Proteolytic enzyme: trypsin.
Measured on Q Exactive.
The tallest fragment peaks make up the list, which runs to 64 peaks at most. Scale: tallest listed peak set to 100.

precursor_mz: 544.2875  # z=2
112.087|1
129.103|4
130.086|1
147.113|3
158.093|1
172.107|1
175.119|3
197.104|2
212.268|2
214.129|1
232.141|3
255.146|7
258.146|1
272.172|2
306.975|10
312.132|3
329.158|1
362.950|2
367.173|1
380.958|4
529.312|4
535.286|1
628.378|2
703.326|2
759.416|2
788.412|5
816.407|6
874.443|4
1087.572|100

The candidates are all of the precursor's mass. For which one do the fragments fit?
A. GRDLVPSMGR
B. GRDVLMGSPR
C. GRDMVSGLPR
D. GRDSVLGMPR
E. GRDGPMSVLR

Answer: C (GRDMVSGLPR).

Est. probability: 99%
Interpreted peaks: 175.119: y(1) | 272.172: y(2) | 529.312: y(5) | 628.378: y(6) | 759.416: y(7) | 874.443: y(8) | 214.129: b(2) | 329.158: b(3) | 703.326: b(7) | 816.407: b(8) | 158.093: y(1)-NH3 | 255.146: y(2)-NH3 | 197.104: b(2)-NH3 | 312.132: b(3)-NH3 | 788.412: a(8) | 535.286: parent-H2O^2+ | 1087.572: parent | 258.146: int. SGL | 112.087: imm(R-NH3)